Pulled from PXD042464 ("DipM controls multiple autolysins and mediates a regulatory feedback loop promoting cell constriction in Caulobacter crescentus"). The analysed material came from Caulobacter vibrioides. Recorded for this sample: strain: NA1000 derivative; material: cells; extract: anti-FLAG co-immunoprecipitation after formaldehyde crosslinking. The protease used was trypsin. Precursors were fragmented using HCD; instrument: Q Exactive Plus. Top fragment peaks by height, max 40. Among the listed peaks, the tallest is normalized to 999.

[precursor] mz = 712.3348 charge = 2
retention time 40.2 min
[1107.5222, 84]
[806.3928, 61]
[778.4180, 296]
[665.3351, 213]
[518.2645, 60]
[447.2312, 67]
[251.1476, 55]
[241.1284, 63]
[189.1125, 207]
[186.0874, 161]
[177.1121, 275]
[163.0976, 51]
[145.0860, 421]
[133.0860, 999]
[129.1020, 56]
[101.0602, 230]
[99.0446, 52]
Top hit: AGGMDDVIFAGSGAR 90%
Formula: C59H94N18O21S; Monoisotopic mass: 1422.6562 Da; Mass error: -0.8 ppm; Bond coverage: 6 of 14; Source protein: Chromosome partition protein Smc (smc, B8GZ28); Protein positions: 58-72
Ions assigned: 778.4180 y8 | 665.3351 y7 | 186.0874 b3 | 1107.5222 y11 | 447.2312 y5 | 518.2645 y6